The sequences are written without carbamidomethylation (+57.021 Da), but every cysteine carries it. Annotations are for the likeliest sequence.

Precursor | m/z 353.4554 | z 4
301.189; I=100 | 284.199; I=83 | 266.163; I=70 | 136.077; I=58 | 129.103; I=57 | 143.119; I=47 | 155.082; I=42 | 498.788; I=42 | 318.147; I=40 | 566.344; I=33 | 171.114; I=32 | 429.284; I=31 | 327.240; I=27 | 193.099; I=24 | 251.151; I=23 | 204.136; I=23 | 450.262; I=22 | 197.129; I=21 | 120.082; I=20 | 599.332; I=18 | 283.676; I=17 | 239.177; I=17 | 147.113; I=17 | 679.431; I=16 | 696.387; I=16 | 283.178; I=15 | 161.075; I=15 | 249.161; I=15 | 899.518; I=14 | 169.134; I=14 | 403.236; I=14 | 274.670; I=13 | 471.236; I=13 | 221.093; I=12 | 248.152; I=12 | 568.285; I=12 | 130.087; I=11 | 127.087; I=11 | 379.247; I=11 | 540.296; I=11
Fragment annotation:
y1 147.113
y2 204.136
y3 301.189
y4 429.284
y5 566.344
y5^2 283.676
y6 679.431
y8 899.518
y8^2 450.262
y9^2 498.788
b2 171.114
b3 284.199
y1-H2O 129.103
y1-NH3 130.087
y3-H2O 283.178
a2 143.119
internal PG-CO 127.087
internal PG 155.082
internal GY-CO 193.099
internal GY 221.093
internal IH 251.151
internal HK 266.163
internal PGY 318.147
internal IHK 379.247
internal GYIH 471.236
internal PGYIHK 696.387
Imm-Y 136.077
Putative IDs: {"IGIMPGYIHKPGK": "high, 99%"}
Modified residues: none
Elemental formula: C66H107N17O15S
Monoisotopic mass: 1409.7853 Da
Mass error: +5.1 ppm
Matched intensity: 81%
Bonds covered: 10 of 12
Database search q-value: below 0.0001
Observed mass: 1409.792 Da
Order not shown by the fragments: I1-G2, G6-Y7

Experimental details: The material is from Arabidopsis thaliana. Conditions of this sample: strain: Col-0; genotype: wild type; material: seedlings (cotyledons); treatment: lincomycin; time: 6 days after sowing; extract: soluble protein fraction. The digestion used trypsin. Acquired on Q Exactive.